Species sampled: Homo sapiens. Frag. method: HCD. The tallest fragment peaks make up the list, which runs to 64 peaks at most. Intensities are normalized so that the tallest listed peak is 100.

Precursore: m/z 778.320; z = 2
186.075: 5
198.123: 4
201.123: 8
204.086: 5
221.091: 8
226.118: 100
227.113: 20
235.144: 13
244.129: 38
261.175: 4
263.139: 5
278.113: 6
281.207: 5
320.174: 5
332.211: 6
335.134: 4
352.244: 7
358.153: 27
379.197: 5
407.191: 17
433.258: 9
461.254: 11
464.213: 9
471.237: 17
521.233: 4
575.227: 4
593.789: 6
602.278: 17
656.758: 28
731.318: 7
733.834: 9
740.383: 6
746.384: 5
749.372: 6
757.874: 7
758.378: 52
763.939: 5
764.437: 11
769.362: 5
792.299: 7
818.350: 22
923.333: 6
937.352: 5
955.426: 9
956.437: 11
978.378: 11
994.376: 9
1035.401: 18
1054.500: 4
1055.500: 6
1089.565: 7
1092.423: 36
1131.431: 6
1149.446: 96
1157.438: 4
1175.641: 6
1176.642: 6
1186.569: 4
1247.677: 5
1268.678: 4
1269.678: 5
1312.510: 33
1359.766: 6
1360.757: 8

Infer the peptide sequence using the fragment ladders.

Precursor m/z 778.320, charge 2+, neutral mass 1554.625 Da.

y ions: C-terminus first, starting mass water plus a proton (19.018):
y2 227.113: +208.095 = tentatively A + H, order unknown
y3 358.153: +131.040 = M
y4 471.237: +113.084 = L/I
y5 602.278: +131.041 = M
y6 731.318: +129.040 = E
y7 818.350: +87.032 = S
y8 978.378: +160.028 = C(+57.02)
y9 1035.401: +57.023 = G
y10 1092.423: +57.022 = G
y11 1149.446: +57.023 = G
y12 1312.510: +163.064 = Y
Delta (MH+ - last y): 243.12 = tentatively D + K, or R + S, order unknown

Reading the b ions from the N-terminus, with a proton (1.007) as the start:
b2 244.129: +243.122 = tentatively D + K, or R + S, order unknown
b3 407.191: +163.062 = Y
b4 464.213: +57.022 = G
b5 521.233: +57.020 = G

Reading, N- to C-terminus: [gap 243.122]YGGGC(cam)SEMLM[gap 208.095] (unresolved stretches are given as masses). L is written for L/I.

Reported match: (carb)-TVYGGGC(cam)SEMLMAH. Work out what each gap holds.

(carb)-TV weighs 243.122, for the gap of 243.122.
AH weighs 208.096, for the gap of 208.095.
Calculated mass 1554.627 Da; observed 1554.625 Da.

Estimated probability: 99%
Interpreted peaks: y(2) +AH = 227.113 | y(3) +M = 358.153 | y(4) +L = 471.237 | y(5) +M = 602.278 | y(6) +E = 731.318 | y(7) +S = 818.350 | y(8) +C(cam) = 978.378 | y(9) +G = 1035.401 | y(10) +G = 1092.423 | y(11) +G = 1149.446 | y(11)^2 = 575.227 | y(12) +Y = 1312.510 | y(12)^2 = 656.758 | b(2) +(carb)-TV = 244.129 | b(3) +Y = 407.191 | b(4) +G = 464.213 | b(5) +G = 521.233 | y(11)-H2O = 1131.431 | b(2)-H2O = 226.118 | a(3) = 379.197 | int YG = 221.091 | int VY-CO = 235.144 | int VY = 263.139 | int YGG = 278.113 | int YGGG = 335.134